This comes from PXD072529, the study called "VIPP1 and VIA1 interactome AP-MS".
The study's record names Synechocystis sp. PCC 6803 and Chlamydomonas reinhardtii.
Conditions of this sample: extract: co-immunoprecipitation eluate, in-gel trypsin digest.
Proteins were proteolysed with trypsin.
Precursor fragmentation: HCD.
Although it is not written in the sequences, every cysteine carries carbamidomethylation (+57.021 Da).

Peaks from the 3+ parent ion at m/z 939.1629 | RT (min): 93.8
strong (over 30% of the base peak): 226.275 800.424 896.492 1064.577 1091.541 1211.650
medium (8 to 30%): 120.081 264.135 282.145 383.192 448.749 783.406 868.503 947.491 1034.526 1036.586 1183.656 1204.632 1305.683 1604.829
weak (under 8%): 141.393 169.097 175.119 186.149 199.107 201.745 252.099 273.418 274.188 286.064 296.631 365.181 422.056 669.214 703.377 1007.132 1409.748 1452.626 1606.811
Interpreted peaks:
| m/z | ion |
|---|---|
| 175.119 | y1 |
| 274.188 | y2 |
| 703.377 | y6 |
| 800.424 | y7 |
| 947.491 | y8 |
| 1034.526 | y9 |
| 1091.541 | y10 |
| 1204.632 | y11 |
| 1305.683 | y12 |
| 1604.829 | y15 |
| 783.406 | b6 |
| 896.492 | b7 |
| 448.749 | b7++ |
| 1064.577 | b9 |
| 1211.650 | b10 |
| 1409.748 | b12 |
| 868.503 | a7 |
| 1036.586 | a9 |
| 1183.656 | a10 |
| 169.097 | internal PA |
| 199.107 | internal PT |
| 120.081 | immonium F |
Ranking:
- REQQLQLPAFPTTTIGSFPQTAEVR 99%
Elemental formula: C125H199N35O39 | Theoretical neutral mass: 2814.4664 Da | Precursor error: +0.2 ppm | Measured neutral mass: 2814.467 Da